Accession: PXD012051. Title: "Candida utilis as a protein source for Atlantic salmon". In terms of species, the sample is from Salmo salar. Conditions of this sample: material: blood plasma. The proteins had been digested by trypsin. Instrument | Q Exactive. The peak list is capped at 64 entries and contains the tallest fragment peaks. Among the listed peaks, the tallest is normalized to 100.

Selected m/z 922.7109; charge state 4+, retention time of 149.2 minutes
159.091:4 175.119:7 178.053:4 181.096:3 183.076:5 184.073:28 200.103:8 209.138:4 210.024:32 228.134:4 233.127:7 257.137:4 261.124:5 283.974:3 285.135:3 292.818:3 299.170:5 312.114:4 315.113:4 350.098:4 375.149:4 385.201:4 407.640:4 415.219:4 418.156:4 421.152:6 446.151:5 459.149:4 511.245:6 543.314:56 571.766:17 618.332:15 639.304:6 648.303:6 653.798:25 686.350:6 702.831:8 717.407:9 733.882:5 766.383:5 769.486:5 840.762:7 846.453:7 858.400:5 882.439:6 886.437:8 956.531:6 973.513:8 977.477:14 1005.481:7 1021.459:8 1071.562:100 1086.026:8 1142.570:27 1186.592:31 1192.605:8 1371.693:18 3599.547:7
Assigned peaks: y1 +R = 175.12; y5 = 618.33; y6 +V = 717.41; y7 +E = 846.45; y9 +PQ = 1071.56; y10 +D = 1186.59; y12 +GK = 1371.69; y12++ = 686.35; y16++ = 886.44; y20++ = 1086.03; y21++ +L = 1142.57; y23+++ +HV = 840.76; b2 +YP = 261.12; b3 +C[Carbamidomethyl] = 421.15; b8 = 1021.46; b11++ +FHV = 702.83; y7-NH3++ = 415.22; y18-NH3++ = 977.48; a2 = 233.13; int. QA = 200.10; int. VQ = 228.13; int. FH-CO = 257.14; int. FH = 285.14; int. VQA = 299.17; int. PC[Carbamidomethyl]G = 315.11; int. GMW = 375.15; int. PC[Carbamidomethyl]GM = 446.15; Imm-W = 159.09
Putative IDs:
1) YPC[Carbamidomethyl]GMWILFHVLTVQAEEAAGKDPQEVLQAMR | 90%
Modifications: carbamidomethylation on C3; Error: +2.6 ppm; Explained intensity: 54%; Cleavages seen: 14 of 31; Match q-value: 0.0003; Taxon: Salmo salar; Residues the ladder does not order: Y1-P2, G4-L8, H10-V11, T13-A16, E17-A20, G21-K22, P24-Q25, L28-M31